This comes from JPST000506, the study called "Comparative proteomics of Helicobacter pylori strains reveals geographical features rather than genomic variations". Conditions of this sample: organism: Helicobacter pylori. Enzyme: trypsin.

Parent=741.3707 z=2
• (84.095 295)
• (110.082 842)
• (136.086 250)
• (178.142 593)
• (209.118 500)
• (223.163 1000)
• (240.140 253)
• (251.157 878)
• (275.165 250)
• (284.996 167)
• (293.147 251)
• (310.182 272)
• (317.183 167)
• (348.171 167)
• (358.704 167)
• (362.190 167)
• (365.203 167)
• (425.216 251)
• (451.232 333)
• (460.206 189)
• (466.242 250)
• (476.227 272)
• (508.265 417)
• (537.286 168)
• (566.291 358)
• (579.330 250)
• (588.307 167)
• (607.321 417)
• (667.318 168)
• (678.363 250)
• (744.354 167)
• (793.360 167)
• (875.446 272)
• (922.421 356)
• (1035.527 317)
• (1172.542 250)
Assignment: HIEQVHALEDYK
Probability: 99%
Alternatives: n/a
PTMs: none
Theoretical neutral mass: 1480.7310 Da
Precursor error: -2.8 ppm
Explained intensity: 43%
Backbone bonds with an ion: 7 of 11
Species: Helicobacter pylori
Stretches of unproven order: H1-I2, E3-Q4, L8-E9, Y11-K12
Ion assignments: a2 223.163; b2 251.157; b4 508.265; b5 607.321; y2 310.182; y7 875.446; y2-NH3 293.147; y3 425.216; a5 579.330; b10 1172.542; y5 667.318; b3-H2O 362.190; int(QVH) 365.203; b6 744.354